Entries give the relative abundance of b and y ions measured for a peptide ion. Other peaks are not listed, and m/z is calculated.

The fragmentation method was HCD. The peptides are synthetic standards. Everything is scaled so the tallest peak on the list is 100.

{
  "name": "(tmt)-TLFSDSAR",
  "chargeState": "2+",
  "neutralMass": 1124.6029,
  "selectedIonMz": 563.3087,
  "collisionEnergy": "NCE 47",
  "moz": [175.119, 246.156, 331.218, 333.188, 444.302, 448.215, 535.247, 591.370, 678.402, 682.315, 793.429, 795.400, 880.461],
  "ab": [91.0, 11.0, 46.0, 100.0, 45.0, 5.0, 5.0, 22.0, 9.0, 7.0, 34.0, 6.0, 5.0],
  "label": ["y1", "y2", "b1", "y3", "b2", "y4", "y5", "b3", "b4", "y6", "b5", "y7", "b6"]
}

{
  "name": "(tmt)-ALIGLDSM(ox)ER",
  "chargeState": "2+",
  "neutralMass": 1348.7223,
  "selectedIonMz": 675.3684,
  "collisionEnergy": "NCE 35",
  "moz": [175.119, 301.207, 304.162, 414.291, 527.375, 538.229, 584.397, 653.256, 697.481, 812.508, 823.361, 899.540, 936.445, 1046.575, 1049.530, 1175.618],
  "ab": [55.3, 72.9, 14.1, 82.4, 55.3, 42.4, 34.1, 3.5, 25.9, 100.0, 10.6, 16.5, 5.9, 2.4, 5.9, 2.4],
  "label": ["y1", "b1", "y2", "b2", "b3", "y4", "b4", "y5", "b5", "b6", "y7", "b7", "y8", "b8", "y9", "b9"]
}

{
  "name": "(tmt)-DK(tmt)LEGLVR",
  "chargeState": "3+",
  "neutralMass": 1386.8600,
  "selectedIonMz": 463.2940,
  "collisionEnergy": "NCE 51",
  "moz": [175.119, 274.187, 345.197, 351.731, 387.271, 408.273, 444.293, 472.794, 501.305, 522.342, 573.336, 686.420, 702.455, 944.582, 1001.603],
  "ab": [100.0, 8.0, 42.0, 20.0, 3.0, 15.0, 29.0, 28.0, 12.0, 1.0, 9.0, 6.0, 2.0, 1.0, 1.0],
  "label": ["y1", "y2", "b1", "b2^2", "y3", "b3^2", "y4", "b4^2", "b5^2", "y7^2", "y5", "y6", "b2", "b4", "b5"]
}

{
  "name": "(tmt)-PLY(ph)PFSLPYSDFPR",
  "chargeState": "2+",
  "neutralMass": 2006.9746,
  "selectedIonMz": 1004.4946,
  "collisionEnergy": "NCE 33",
  "moz": [175.119, 272.172, 419.240, 440.307, 621.299, 683.337, 780.389, 881.415, 927.458, 994.499, 1081.531, 1127.574, 1325.652, 1387.690, 1568.682, 1589.749, 1736.817],
  "ab": [18.0, 28.0, 100.0, 45.0, 10.0, 79.0, 7.0, 47.0, 11.0, 13.0, 13.0, 10.0, 61.0, 9.0, 10.0, 16.0, 11.0],
  "label": ["y1", "y2", "y3", "b2", "y5", "b3", "b4", "y7", "b5", "y8", "y9", "b7", "y11", "b9", "y12", "b11", "b12"]
}

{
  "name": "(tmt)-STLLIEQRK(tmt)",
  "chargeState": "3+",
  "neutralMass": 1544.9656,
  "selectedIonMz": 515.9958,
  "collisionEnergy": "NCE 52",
  "moz": [317.202, 330.721, 376.276, 418.250, 451.785, 531.334, 644.418, 660.435, 757.502, 886.545, 902.562, 1015.646],
  "ab": [32.0, 10.0, 54.0, 100.0, 2.0, 97.0, 51.0, 4.0, 4.0, 3.0, 3.0, 3.0],
  "label": ["b1", "y3^2", "y1", "b2", "y5^2", "b3", "b4", "y3", "b5", "b6", "y5", "y6"]
}

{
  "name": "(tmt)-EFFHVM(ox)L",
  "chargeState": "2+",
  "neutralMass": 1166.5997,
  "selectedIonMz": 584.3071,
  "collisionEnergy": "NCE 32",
  "moz": [279.137, 359.213, 378.206, 395.708, 445.242, 506.281, 515.265, 518.760, 653.350, 790.409, 889.477],
  "ab": [22.0, 3.0, 7.0, 100.0, 32.0, 9.0, 3.0, 30.0, 40.0, 26.0, 7.0],
  "label": ["y2", "b1", "y3", "b4^2", "b5^2", "b2", "y4", "b6^2", "b3", "b4", "b5"]
}

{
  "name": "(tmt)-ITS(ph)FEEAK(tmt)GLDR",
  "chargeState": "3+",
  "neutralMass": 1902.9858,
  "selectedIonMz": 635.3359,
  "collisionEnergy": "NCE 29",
  "moz": [175.119, 290.146, 343.254, 403.230, 409.258, 444.302, 444.777, 460.251, 509.298, 573.819, 647.354, 722.878, 730.853, 751.389, 807.931, 865.444, 887.411, 1016.454],
  "ab": [99.0, 6.0, 28.0, 3.0, 8.0, 7.0, 66.0, 10.0, 58.0, 15.0, 100.0, 8.0, 3.0, 4.0, 12.0, 37.0, 7.0, 6.0],
  "label": ["y1", "y2", "b1", "y3", "y5^2", "b2", "y6^2", "y4", "y7^2", "y8^2", "y9^2", "b8^2", "y10^2", "b9^2", "b10^2", "b11^2", "b5", "b6"]
}

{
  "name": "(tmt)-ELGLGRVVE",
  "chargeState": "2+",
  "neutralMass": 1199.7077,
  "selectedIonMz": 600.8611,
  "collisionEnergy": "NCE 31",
  "moz": [148.060, 247.129, 359.213, 428.266, 472.297, 477.800, 502.298, 527.335, 529.318, 559.320, 642.402, 672.404, 699.424, 729.425, 842.509],
  "ab": [9.0, 18.0, 47.0, 76.0, 26.0, 36.0, 4.0, 100.0, 25.0, 9.0, 47.0, 8.0, 12.0, 36.0, 63.0],
  "label": ["y1", "y2", "b1", "b6^2", "b2", "b7^2", "y4", "b8^2", "b3", "y5", "b4", "y6", "b5", "y7", "y8"]
}

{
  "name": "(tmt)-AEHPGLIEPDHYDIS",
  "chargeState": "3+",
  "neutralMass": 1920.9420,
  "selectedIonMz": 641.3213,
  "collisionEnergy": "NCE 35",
  "moz": [106.050, 110.071, 219.134, 284.158, 301.207, 332.684, 361.195, 417.737, 430.250, 474.279, 538.801, 567.309, 587.327, 634.283, 644.840, 713.370, 721.383, 834.467, 846.363, 852.415, 947.551, 975.405, 1076.594, 1088.490],
  "ab": [2.0, 53.0, 4.0, 19.0, 8.0, 7.0, 84.0, 50.0, 58.0, 14.0, 26.0, 100.0, 1.0, 3.0, 20.0, 4.0, 2.0, 2.0, 5.0, 3.0, 2.0, 2.0, 3.0, 1.0],
  "label": ["y1", "imm(H)", "y2", "b3^2", "b1", "b4^2", "b5^2", "b6^2", "b2", "b7^2", "b8^2", "b3", "b9^2", "y5", "b10^2", "b11^2", "b5", "b6", "y7", "b13^2", "b7", "y8", "b8", "y9"]
}

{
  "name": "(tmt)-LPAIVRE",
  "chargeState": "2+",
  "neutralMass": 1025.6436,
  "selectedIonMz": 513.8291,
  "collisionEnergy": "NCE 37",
  "moz": [148.060, 304.162, 342.706, 343.254, 403.230, 440.307, 511.344, 516.314, 587.351, 624.428, 684.404, 723.497],
  "ab": [4.0, 4.0, 4.0, 72.0, 3.0, 23.0, 40.0, 4.0, 4.0, 49.0, 100.0, 14.0],
  "label": ["y1", "y2", "y6^2", "b1", "y3", "b2", "b3", "y4", "y5", "b4", "y6", "b5"]
}

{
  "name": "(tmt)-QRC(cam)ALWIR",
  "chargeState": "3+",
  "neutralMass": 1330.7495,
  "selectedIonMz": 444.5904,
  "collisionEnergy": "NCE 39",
  "moz": [175.119, 257.669, 288.203, 337.684, 358.229, 373.202, 429.745, 474.282, 487.771, 514.330, 522.784, 587.366, 658.404, 674.361, 745.398, 818.434, 858.482, 1044.561],
  "ab": [100.0, 23.0, 23.0, 11.0, 17.0, 24.0, 56.0, 54.0, 4.0, 8.0, 33.0, 26.0, 16.0, 1.0, 3.0, 12.0, 10.0, 3.0],
  "label": ["y1", "b2^2", "y2", "b3^2", "b1", "b4^2", "b5^2", "y3", "y7^2", "b2", "b6^2", "y4", "y5", "b3", "b4", "y6", "b5", "b6"]
}

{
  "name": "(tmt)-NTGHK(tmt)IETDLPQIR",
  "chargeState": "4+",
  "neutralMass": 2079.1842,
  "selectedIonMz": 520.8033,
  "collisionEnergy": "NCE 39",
  "moz": [175.119, 257.161, 288.203, 320.174, 332.871, 344.213, 370.566, 413.580, 416.262, 445.261, 447.263, 485.605, 498.803, 502.282, 513.314, 523.300, 526.977, 555.345, 619.867, 626.398, 639.341, 670.390, 721.432, 727.904, 741.425, 784.446, 842.473, 971.516, 1084.600],
  "ab": [26.0, 26.0, 9.0, 65.0, 77.0, 6.0, 23.0, 31.0, 14.0, 11.0, 8.0, 47.0, 58.0, 75.0, 100.0, 2.0, 2.0, 7.0, 10.0, 42.0, 5.0, 4.0, 14.0, 48.0, 11.0, 3.0, 16.0, 12.0, 4.0],
  "label": ["y1", "y4^2", "y2", "b4^2", "b5^3", "b1", "b6^3", "b7^3", "y3", "b2", "b8^3", "b9^3", "b5^2", "b3", "y4", "b10^3", "y11^3", "b6^2", "b7^2", "y5", "b4", "b8^2", "y10^2", "b9^2", "y6", "b10^2", "y7", "y8", "y9"]
}

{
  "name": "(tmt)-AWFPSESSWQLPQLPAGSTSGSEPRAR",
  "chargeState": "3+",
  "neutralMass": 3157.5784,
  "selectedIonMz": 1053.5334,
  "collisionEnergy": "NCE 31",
  "moz": [175.119, 246.156, 250.159, 301.207, 386.707, 430.223, 487.287, 499.310, 552.773, 634.355, 636.818, 693.360, 805.916, 818.440, 859.438, 862.458, 926.487, 947.482, 960.486, 1019.527, 1034.514, 1047.518, 1063.043, 1104.539, 1106.559, 1121.547, 1171.080, 1175.576, 1214.596, 1263.123, 1272.629, 1307.626, 1336.657, 1385.713, 1429.696, 1435.684, 1457.222, 1492.741, 1548.768, 1610.824, 1886.964],
  "ab": [27.6, 6.9, 31.0, 55.2, 6.9, 6.9, 55.2, 86.2, 10.3, 100.0, 55.2, 17.2, 89.6, 10.3, 3.4, 17.2, 10.3, 31.0, 3.4, 6.9, 20.7, 58.6, 6.9, 13.8, 31.0, 48.3, 3.4, 3.4, 3.4, 89.6, 62.1, 20.7, 37.9, 6.9, 27.6, 27.6, 3.4, 10.3, 51.7, 20.7, 6.9],
  "label": ["y1", "y2", "y4^2", "b1", "y7^2", "y8^2", "b2", "y4", "y11^2", "b3", "y13^2", "y14^2", "y16^2", "b5", "y8", "y17^2", "y18^2", "b6", "y9", "y19^2", "b7", "y10", "y20^2", "y11", "y21^2", "b8", "y22^2", "y12", "y23^2", "y24^2", "y13", "b9", "y25^2", "y14", "y26^2", "b10", "b25^2", "b26^2", "b11", "y16", "b14"]
}